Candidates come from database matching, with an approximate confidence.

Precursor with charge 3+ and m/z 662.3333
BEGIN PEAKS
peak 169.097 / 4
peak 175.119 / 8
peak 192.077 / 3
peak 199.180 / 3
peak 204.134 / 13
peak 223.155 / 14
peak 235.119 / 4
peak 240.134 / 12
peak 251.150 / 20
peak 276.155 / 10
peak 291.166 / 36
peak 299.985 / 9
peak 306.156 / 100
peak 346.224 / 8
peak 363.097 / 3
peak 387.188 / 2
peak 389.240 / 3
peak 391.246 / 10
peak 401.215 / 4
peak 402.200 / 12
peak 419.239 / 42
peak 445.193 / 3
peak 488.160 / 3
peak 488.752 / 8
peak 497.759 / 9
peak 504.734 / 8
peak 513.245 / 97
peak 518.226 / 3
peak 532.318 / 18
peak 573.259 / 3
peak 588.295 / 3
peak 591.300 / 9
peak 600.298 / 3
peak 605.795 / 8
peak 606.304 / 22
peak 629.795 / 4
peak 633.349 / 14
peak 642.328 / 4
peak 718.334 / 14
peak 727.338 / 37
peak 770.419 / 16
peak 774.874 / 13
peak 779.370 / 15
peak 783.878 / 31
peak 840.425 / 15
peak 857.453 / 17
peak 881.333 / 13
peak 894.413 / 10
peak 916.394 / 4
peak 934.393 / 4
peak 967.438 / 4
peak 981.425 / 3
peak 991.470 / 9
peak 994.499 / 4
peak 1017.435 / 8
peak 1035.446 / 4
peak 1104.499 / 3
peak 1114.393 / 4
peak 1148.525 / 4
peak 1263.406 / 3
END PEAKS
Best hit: [+26.0157]-AAHLLGGETDHSHTLQSGK (high)
PTMs: an acetaldehyde adduct on the N-terminus
Calculated monoisotopic mass: 1983.9763 Da
Mass error: +0.9 ppm
Explained intensity: 63%
Bonds covered: 13 of 18
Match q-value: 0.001
Neutral mass: 1983.978 Da
Residues the ladder does not order: A1-A2, G6-E8, T9-D10, G18-K19
Ion assignments: {"b3": 306.156, "b4": 419.239, "b14++": 727.338, "y3": 291.166, "b15++": 783.878, "y17+++": 606.304, "int. HL": 251.150, "b5": 532.318, "y8": 857.453, "y7": 770.419, "y16++": 840.425, "y6": 633.349, "b14-H2O++": 718.334, "int. HL-CO": 223.155, "y2": 204.134, "b15-H2O++": 774.874, "y4-NH3": 402.200, "a4": 391.246, "y9++": 497.759, "b10": 991.470, "y9-H2O++": 488.752, "y11++": 605.795, "b2": 169.097, "y9": 994.499, "y4-H2O": 401.215}

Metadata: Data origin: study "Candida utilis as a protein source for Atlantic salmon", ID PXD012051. The sample derives from Salmo salar. Sample conditions: material: blood plasma. Cleaved with trypsin. The instrument in this experiment was Q Exactive.